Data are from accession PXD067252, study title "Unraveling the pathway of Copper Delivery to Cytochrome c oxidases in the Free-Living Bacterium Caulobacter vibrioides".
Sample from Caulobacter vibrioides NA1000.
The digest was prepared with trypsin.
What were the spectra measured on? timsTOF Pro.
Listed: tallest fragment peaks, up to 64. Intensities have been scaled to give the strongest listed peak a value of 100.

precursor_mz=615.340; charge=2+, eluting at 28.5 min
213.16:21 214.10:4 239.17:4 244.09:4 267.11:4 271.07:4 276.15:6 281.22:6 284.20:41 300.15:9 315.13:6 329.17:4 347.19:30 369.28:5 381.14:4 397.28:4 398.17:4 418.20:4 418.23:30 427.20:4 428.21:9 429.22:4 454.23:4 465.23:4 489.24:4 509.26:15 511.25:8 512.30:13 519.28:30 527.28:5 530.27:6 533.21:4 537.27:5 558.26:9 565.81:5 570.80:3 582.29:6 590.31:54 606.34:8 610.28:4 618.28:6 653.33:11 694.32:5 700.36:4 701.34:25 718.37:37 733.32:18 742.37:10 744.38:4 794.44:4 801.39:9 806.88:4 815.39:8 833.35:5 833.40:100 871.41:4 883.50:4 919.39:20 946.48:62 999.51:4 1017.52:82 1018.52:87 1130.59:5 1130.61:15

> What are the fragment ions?
y2 +EK = 276.15, y3 +A = 347.19, y4 +A = 418.23, y5 +T = 519.28, y6 +A = 590.31, y7 +Q = 718.37, y8 +D = 833.40, y9 +L = 946.48, y10 +A = 1017.52, y10^2 = 509.26, y11 +L = 1130.61, y11^2 = 565.81, b2 +VL = 213.16, b3 +A = 284.20, b4 +L = 397.28, b5 +D = 512.30, b9 = 883.50, y7-H2O = 700.36, y7-NH3 = 701.34, y8-H2O = 815.39, y9-NH3^2 = 465.23, y10-H2O = 999.51, b8-H2O = 794.44, a4 = 369.28, precursor-H2O^2 = 606.34, internal DQ = 244.09, internal DQA = 315.13, y10 M+1 = 1018.52

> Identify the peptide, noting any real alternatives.
VLALDQATAAEK, almost certain, 99%